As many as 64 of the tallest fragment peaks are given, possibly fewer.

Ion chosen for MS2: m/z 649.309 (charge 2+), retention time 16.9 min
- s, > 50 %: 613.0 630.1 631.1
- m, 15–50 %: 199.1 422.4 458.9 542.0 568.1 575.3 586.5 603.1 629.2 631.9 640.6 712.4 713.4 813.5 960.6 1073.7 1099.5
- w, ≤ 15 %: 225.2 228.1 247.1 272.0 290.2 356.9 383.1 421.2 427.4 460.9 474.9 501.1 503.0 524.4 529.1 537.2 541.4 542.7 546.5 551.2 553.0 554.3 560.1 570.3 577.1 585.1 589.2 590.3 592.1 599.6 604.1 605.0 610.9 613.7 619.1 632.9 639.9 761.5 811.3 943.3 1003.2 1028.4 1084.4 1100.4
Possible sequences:
#1 VVANTM(ox)EDFQK [very strong]
Molecular formula: C55H88N14O20S
Theoretical neutral mass: 1296.6020 Da
Matched intensity: 17%
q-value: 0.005
Species: Homo sapiens
Annotated peaks: {"b(2)": 199.1, "y(3)": 422.4, "y(4)": 537.2, "p-H2O++": 640.6, "b(7)": 761.5, "y(6)": 813.5, "y(8)": 1028.4, "y(9)": 1099.5, "y(9) M+1": 1100.4}

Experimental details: Source organism: Homo sapiens. Sample conditions: strain: HEK293T; material: cells; extract: anti-Flag affinity purification eluate, in-gel tryptic digest. Digestion protease: trypsin. Instrument and fragmentation method: Orbitrap Fusion Lumos, CID. The fragment scans are low resolution (about ±0.5 m/z).